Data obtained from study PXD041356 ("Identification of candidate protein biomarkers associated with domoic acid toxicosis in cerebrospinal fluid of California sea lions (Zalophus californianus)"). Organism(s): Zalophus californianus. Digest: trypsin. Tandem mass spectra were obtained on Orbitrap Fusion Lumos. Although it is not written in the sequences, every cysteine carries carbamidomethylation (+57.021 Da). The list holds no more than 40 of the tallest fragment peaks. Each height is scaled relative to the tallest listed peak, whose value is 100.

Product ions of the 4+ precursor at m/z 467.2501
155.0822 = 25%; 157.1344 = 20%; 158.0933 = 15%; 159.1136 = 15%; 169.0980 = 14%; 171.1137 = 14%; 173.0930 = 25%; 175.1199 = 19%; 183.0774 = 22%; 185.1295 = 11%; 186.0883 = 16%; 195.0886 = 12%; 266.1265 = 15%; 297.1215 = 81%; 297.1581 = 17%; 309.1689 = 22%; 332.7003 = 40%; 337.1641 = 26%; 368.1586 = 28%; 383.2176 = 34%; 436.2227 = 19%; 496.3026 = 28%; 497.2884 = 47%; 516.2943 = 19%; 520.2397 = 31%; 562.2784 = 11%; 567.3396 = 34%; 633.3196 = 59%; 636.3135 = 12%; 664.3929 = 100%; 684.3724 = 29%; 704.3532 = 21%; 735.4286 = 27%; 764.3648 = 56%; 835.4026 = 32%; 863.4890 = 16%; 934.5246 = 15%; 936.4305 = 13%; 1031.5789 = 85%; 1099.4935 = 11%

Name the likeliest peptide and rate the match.
EANALAAGHPAQAPAIHAR, very high, 99%

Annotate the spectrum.
157.1344 AL-CO internal, 158.0933 y1-NH3+, 169.0980 PA internal, 173.0930 a2+, 175.1199 y1+, 183.0774 b2-H2O+, 185.1295 AL internal, 186.0883 AN internal, 195.0886 GH internal, 266.1265 AGH internal, 297.1215 b3-H2O+, 297.1581 PAQ internal, 332.7003 y6++, 337.1641 AAGH internal, 368.1586 b4-H2O+, 383.2176 y3+, 496.3026 y4+, 516.2943 y10++, 567.3396 y5+, 664.3929 y6+, 684.3724 y14++, 735.4286 y7+, 835.4026 b9+, 863.4890 y8+, 934.5246 y9+, 1031.5789 y10+

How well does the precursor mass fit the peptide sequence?
The m/z calculates to 467.2487, so the error is +3.0 ppm.

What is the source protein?
Spectrin beta chain (SPTBN2, A0A6P9EVW2), residues 1021 to 1039.

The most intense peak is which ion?
The peak at m/z 664.3929 is the ion y6+, which here means the last 6 residues (PAIHAR), charge 1+.

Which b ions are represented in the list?
b9.